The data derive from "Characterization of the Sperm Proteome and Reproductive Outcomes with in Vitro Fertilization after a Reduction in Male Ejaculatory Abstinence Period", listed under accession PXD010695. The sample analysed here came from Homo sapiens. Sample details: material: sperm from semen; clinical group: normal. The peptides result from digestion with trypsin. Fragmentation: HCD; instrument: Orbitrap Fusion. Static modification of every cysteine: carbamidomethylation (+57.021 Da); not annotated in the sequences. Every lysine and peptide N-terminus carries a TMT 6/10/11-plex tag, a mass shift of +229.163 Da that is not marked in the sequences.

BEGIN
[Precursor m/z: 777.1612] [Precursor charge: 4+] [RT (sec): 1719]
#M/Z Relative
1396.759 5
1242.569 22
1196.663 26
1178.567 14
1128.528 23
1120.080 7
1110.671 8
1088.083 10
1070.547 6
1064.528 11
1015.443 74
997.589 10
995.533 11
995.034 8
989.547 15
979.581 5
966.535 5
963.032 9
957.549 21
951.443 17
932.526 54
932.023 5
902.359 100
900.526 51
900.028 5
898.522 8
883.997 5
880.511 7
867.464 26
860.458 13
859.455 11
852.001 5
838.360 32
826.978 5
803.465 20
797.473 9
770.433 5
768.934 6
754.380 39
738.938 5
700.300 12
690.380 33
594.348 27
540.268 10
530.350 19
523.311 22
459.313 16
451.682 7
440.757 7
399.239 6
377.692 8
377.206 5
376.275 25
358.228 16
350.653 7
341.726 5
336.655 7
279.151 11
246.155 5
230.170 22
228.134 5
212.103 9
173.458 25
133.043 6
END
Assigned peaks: y1 = 376.275, y2 = 523.311, y3 = 594.348, y4 = 754.380, y4^2+ = 377.692, y5 = 867.464, y6 = 966.535, y9^2+ = 770.433, y10^2+ = 826.978, y11^2+ = 883.997, y12^2+ = 932.526, y13^2+ = 989.547, b1 = 377.206, b2 = 540.268, b3 = 700.300, b5 = 902.359, b6 = 1015.443, b7 = 1128.528, b8 = 1242.569, b14^2+ = 1070.547, b15^2+ = 1120.080, y2-CH4SO = 459.313, y3-CH4SO = 530.350, y4-CH4SO = 690.380, y5-CH4SO = 803.465, y11-CH4SO^2+ = 852.001, y12-CH4SO^2+ = 900.526, y13-CH4SO^2+ = 957.549, b5-CH4SO = 838.360, b6-CH4SO = 951.443, b7-CH4SO = 1064.528, b8-CH4SO = 1178.567, internal NP = 212.103, internal LN = 228.134, internal PNLKD = 797.473, internal PNLKDT = 898.522, Imm-C(cam) = 133.043, cleaved tag = 230.170
Candidate sequences:
1. M(ox)YCSDLLNPNLKDTVICAM(ox)K (99%)
Modified residues: oxidation on M1 and oxidation on M19; Elemental formula: C125[13C]12H228N29[15N]3O40S4; Theoretical neutral mass: 3104.5987 Da; Share of listed intensity explained: 77%; Cleavages seen: 16 of 19; Protein: Sperm acrosome membrane-associated protein 3 (SPACA3, Q8IXA5); Protein positions: 164-183; Organism: Homo sapiens; Observed mass: 3104.616 Da; Order not shown by the fragments: S4-D5, K12-T14